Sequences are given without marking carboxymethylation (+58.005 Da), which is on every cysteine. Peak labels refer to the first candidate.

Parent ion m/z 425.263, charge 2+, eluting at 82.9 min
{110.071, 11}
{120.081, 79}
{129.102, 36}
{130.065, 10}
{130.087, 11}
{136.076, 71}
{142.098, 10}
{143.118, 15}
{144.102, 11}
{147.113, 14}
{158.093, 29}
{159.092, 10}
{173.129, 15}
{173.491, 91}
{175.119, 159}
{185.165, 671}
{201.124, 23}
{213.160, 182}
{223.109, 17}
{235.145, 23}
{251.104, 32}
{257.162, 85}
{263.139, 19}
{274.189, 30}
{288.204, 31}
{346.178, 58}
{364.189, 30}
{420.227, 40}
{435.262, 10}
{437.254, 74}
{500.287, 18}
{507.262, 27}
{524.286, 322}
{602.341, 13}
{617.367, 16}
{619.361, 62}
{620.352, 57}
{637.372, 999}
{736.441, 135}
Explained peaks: {"y1": 175.119, "y2": 274.189, "y3": 437.254, "y4": 524.286, "y5": 637.372, "y6": 736.441, "b2": 213.160, "y1-NH3": 158.093, "y2-NH3": 257.162, "y3-NH3": 420.227, "y4-NH3": 507.262, "y5-H2O": 619.361, "a2": 185.165, "int LS-CO": 173.129, "int LS": 201.124, "int SY-CO": 223.109, "int YV-CO": 235.145, "int SY": 251.104, "int YV": 263.139, "int LSY-H2O": 346.178, "int LSY": 364.189, "immonium Y": 136.076}
Likeliest peptide: LVLSYVR
Estimated confidence: 98%
Formula: C40H68N10O10 | Calculated monoisotopic mass: 848.5120 Da | Share of listed intensity explained: 88% | Cleavages seen: 6 of 6 | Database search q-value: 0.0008 | Residues the ladder does not order: none

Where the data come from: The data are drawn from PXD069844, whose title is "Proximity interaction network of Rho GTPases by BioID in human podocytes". Source species: Homo sapiens. Doxycycline-induced BirA-Rho GTPase, 50 uM biotin 16 h, RIPA lysis, streptavidin pulldown, gel stacking band, trypsin digestion, nanoLC 3 h gradient, Orbitrap Fusion HCD, Mascot search. Conditions of this sample: material: immortalized podocytes, streptavidin pulldown; treatment: BioID bait Rac1; genotype: wild type. Protease used: trypsin. Source instrument: Orbitrap Fusion.